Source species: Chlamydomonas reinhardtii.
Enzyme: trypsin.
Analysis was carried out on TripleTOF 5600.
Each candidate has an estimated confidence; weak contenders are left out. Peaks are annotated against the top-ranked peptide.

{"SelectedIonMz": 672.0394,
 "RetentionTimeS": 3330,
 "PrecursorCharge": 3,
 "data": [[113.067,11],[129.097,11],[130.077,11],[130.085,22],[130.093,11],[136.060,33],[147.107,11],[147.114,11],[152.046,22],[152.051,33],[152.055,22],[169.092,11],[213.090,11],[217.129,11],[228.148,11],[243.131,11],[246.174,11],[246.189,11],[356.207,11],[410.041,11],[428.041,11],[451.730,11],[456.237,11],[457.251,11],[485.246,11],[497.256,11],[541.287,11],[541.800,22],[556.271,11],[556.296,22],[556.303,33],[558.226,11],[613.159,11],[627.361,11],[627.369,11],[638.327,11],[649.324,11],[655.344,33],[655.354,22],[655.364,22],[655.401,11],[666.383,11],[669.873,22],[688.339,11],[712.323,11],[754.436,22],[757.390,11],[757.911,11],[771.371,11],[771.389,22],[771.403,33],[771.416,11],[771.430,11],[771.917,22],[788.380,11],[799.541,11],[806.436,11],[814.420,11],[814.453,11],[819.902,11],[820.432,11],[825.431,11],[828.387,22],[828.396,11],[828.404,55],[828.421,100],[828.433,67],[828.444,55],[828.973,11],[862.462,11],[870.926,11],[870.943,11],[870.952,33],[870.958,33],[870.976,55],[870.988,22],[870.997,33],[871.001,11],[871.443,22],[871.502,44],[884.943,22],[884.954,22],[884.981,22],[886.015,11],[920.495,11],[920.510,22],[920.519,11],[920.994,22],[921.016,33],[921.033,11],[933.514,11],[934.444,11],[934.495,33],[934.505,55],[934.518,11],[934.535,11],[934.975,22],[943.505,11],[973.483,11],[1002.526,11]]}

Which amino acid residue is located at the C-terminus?
Residue: lysine (K).

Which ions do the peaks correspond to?
mz,ion
130.085,y1-NH3
147.114,y1
228.148,b2
243.131,b4²⁺
356.207,b3
457.251,a4
485.246,b4
541.287,b10²⁺
556.296,b5
627.361,a6
638.327,b6-NH3
655.354,b6
688.339,int(PFSENL)
754.436,b7
771.389,b14²⁺
819.902,b15-NH3²⁺
828.421,b15²⁺
884.954,b16²⁺
884.981,y16-H2O²⁺
920.495,y17-H2O²⁺
920.994,y17-NH3²⁺
933.514,y8
934.495,b17²⁺

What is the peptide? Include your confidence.
RAQEAVVNGRPFSENLVK
Match confidence: 99%
Next best: none in contention

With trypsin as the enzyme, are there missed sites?
1 missed: after R1.

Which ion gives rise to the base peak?
The identity of the m/z 828.421 peak is b15²⁺: the first 15 residues (RAQEAVVNGRPFSEN), charge 2+.

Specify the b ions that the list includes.
b2, b3, b4, b5, b6, b7, b10, b14, b15, b16 and b17.

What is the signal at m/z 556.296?
Assignment for m/z 556.296: b5, i.e. the first 5 residues (RAQEA), charge 1+.